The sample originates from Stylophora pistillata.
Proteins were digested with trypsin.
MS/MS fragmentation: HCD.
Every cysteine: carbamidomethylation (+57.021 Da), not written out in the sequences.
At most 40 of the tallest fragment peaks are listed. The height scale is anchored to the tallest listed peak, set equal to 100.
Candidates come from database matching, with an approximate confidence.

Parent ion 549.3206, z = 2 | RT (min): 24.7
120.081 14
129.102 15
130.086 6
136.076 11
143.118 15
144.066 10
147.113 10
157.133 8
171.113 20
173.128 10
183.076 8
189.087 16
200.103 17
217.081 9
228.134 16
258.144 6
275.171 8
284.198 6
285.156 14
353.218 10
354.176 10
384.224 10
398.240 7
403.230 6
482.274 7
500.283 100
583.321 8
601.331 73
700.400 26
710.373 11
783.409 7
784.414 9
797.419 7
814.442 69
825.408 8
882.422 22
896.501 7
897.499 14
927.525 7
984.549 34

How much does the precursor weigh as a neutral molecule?
It is 1096.627 Da, since (m/z − 1.00728) × 2 gives that value.

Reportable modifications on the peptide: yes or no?
No, there is none to report.

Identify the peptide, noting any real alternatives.
IGINVTPGAQK (99%)

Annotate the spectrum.
129.102: y1-18, 130.086: y1-17, 143.118: a2, 147.113: y1, 171.113: b2, 200.103: internal AQ, 228.134: internal IN, 258.144: y2-17, 275.171: y2, 284.198: b3, 285.156: internal GIN, 354.176: internal PGAQ, 384.224: internal GINV, 398.240: b4, 403.230: y4, 500.283: y5, 583.321: y6-18, 601.331: y6, 700.400: y7, 797.419: y8-17, 814.442: y8, 927.525: y9, 984.549: y10

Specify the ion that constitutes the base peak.
Ion: y5. m/z: 500.283. Corresponds to the last 5 residues (PGAQK), charge 1+.